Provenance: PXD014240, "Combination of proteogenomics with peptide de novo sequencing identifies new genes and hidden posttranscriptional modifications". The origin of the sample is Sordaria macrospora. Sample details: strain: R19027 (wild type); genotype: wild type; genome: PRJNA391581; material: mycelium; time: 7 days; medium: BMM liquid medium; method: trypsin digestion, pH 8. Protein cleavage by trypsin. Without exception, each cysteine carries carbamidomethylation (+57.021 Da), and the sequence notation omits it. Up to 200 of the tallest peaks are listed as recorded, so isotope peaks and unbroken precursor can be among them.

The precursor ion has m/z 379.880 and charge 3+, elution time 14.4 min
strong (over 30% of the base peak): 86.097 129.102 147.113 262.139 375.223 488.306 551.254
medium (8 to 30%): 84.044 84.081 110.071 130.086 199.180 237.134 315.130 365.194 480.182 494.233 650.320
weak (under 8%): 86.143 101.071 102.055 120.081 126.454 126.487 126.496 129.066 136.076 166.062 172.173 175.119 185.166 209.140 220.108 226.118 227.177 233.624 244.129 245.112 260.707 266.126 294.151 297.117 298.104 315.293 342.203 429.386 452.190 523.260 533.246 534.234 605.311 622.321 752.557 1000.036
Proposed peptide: VHQEGVLLDK, 99%
Elemental formula: C50H84N14O16 | Calculated mass: 1136.6190 Da | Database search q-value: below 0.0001 | Protein match: PAS domain-containing protein (SMACR_00965, A0A8S8ZUL1) | Residues: 57-66 | Neutral mass: 1136.618 Da
Fragment annotation:
84.04 → imm(E-H2O)
84.08 → imm(K-NH3)
86.10 → imm(L/I)
101.07 → imm(Q)
102.06 → imm(E)
110.07 → imm(H)
129.10 → y1-H2O
130.09 → y1-NH3
147.11 → y1
199.18 → LL-CO internal
209.14 → a2
227.18 → LL internal
237.13 → b2
244.13 → y2-H2O
245.11 → y2-NH3
262.14 → y2
266.13 → HQ internal
297.12 → QEG-H2O internal
315.13 → QEG internal
342.20 → LLD internal
365.19 → b3
375.22 → y3
452.19 → HQEG internal
488.31 → y4
494.23 → b4
523.26 → a5
533.25 → b5-H2O
534.23 → b5-NH3
551.25 → b5
650.32 → b6